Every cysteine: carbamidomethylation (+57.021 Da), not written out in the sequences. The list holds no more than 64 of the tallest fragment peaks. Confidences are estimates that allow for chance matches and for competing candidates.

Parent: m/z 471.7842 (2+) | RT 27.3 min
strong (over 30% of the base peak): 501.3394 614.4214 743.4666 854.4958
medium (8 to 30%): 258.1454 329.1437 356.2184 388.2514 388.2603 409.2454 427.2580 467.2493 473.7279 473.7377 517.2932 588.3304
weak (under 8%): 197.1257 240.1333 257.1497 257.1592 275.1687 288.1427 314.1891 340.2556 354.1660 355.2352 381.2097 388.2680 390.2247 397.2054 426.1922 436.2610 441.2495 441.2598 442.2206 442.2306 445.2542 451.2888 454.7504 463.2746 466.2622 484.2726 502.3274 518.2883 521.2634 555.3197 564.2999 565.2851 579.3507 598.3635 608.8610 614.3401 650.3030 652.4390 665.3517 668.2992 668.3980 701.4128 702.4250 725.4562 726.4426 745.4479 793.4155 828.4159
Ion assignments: y2-H2O+ (257.1592), y2-NH3+ (258.1454), y2+ (275.1687), b3+ (329.1437), int IIQ (355.2352), int EII (356.2184), y3+ (388.2514), y7-H2O++ (427.2580), y7++ (436.2610), b4+ (442.2306), precursor-NH3++ (463.2746), int QEII (484.2726), y4+ (501.3394), b5+ (555.3197), y5+ (614.4214), b6+ (668.3980), y6-H2O+ (725.4562), y6-NH3+ (726.4426), y6+ (743.4666), y7-NH3+ (854.4958)
Call: AQEIIIQK
Est. probability: 99%
Modified residues: none
Formula: C42H75N11O13
Explained intensity: 63%
Backbone bonds with an ion: 6 of 7
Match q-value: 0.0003
Protein: HEAT repeat domain-containing protein (NEF87_004828, A0ABY6HYS8)
Residues: 118-125
Species: Candidatus Lokiarchaeum

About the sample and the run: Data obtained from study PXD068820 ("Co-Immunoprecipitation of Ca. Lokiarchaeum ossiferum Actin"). The sample was obtained from Candidatus Lokiarchaeum ossiferum. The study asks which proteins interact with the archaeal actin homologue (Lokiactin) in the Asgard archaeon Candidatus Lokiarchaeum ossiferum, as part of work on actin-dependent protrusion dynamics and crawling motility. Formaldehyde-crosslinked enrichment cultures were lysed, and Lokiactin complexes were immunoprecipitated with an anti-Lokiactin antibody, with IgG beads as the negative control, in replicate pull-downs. Recorded for this sample: material: formaldehyde-crosslinked cell lysate; treatment: anti-Lokiactin antibody pull-down; extract: immunoprecipitation, on-bead digest. The proteins underwent trypsin digestion. The instrument was timsTOF HT.